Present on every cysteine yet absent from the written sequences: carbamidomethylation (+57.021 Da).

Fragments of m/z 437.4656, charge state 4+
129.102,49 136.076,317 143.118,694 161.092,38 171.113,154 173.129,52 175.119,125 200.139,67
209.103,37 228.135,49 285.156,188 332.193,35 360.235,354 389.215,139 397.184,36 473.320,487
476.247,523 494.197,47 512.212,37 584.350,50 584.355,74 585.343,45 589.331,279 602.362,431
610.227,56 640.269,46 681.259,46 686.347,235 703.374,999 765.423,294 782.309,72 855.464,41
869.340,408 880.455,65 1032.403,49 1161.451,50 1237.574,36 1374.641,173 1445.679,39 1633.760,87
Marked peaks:
y1 +R 175.12
y3 +GK 360.24
y4 +I 473.32
y5 +E 602.36
y6 +Y 765.42
y7 +D 880.46
y10 +DQN 1237.57
y11 +H 1374.64
y12 +A 1445.68
y14 +ST 1633.76
y5-H2O 584.35
a2 173.13
internal STAH 397.18
imm(Y) 136.08
Best hit: ISTAHDQNDYEIGKR 99%
Chemical formula: C73H115N23O27; Monoisotopic mass: 1745.8333 Da; Precursor mass error: +0.0 ppm; Intensity explained: 36%; Bonds covered: 10 of 14; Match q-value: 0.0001; Species: Trichoplusia ni; Neutral mass: 1745.833 Da

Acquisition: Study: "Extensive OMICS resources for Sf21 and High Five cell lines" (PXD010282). Species listed for the study: Spodoptera frugiperda and Trichoplusia ni. Conditions of this sample: strain: High Five; material: cells; extract: tryptic peptides, high pH reversed-phase prefractionated; method: MaxQuant Andromeda peak list, HCD FTMS. The enzyme used for digestion was trypsin. Fragment m/z values are singly charged equivalents where a charge could be assigned, and as recorded otherwise.